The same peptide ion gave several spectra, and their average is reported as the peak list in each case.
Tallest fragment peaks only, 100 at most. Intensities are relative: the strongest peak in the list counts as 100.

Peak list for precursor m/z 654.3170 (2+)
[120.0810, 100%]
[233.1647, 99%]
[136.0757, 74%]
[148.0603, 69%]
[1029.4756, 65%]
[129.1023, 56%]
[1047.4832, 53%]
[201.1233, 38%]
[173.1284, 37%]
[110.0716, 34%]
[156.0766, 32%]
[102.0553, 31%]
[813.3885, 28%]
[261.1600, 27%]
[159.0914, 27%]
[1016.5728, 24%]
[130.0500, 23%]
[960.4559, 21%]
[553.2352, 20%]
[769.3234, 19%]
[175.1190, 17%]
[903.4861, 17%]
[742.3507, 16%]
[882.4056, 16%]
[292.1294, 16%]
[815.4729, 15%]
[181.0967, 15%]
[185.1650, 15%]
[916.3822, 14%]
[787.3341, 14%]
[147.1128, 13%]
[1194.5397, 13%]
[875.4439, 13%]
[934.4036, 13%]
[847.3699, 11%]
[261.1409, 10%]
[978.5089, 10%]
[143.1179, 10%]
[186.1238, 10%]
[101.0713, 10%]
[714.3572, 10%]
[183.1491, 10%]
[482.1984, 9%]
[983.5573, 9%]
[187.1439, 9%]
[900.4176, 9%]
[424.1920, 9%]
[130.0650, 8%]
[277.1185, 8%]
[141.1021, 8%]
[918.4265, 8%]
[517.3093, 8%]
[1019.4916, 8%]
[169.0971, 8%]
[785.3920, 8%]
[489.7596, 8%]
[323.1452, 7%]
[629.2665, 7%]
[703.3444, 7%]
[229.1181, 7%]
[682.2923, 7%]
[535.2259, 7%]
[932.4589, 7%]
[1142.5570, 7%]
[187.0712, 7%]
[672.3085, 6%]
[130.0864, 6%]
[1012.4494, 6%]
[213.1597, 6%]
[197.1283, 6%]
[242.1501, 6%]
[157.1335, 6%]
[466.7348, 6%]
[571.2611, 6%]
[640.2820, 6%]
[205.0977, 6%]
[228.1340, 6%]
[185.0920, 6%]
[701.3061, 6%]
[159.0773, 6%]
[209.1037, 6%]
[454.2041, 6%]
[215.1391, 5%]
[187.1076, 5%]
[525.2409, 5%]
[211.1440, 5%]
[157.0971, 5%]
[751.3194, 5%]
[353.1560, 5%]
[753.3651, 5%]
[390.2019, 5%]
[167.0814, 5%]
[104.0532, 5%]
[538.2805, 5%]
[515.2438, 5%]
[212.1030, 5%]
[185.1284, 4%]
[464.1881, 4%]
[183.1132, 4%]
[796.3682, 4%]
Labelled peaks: 148.06 is y1, 261.14 is y2, 703.34 is y6, 918.43 is y8, 1194.54 is y10, 261.16 is b2, 390.20 is b3, 742.35 is b6, 813.39 is b7, 960.46 is b8, 1047.48 is b9, 130.05 is y1-H2O, 900.42 is y8-H2O, 796.37 is b7-NH3, 1029.48 is b9-H2O, 515.24 is b9-H2O 2+, 1142.56 is b10-H2O, 233.16 is a2, 714.36 is a6, 785.39 is a7, 932.46 is a8, 1019.49 is a9, 323.15 is NHA internal, 353.16 is TNH internal, 424.19 is TNHA internal, 482.20 is ETNH internal, 102.06 is imm E, 110.07 is imm H, 120.08 is imm F
Sequences that fit:
* IFETNHAFSIE [99%]
Molecular formula: C60H86N14O19
Theoretical neutral mass: 1306.6194 Da
Matched intensity: 46%
Cleavages seen: 9 of 10
Source protein: PTS system glucose-specific EIIA component (crr, P69783)
Residues: 71-81
Order taken from the database: T4-N5

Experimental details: In terms of species, the sample is from Escherichia coli. Peptides were fragmented with HCD.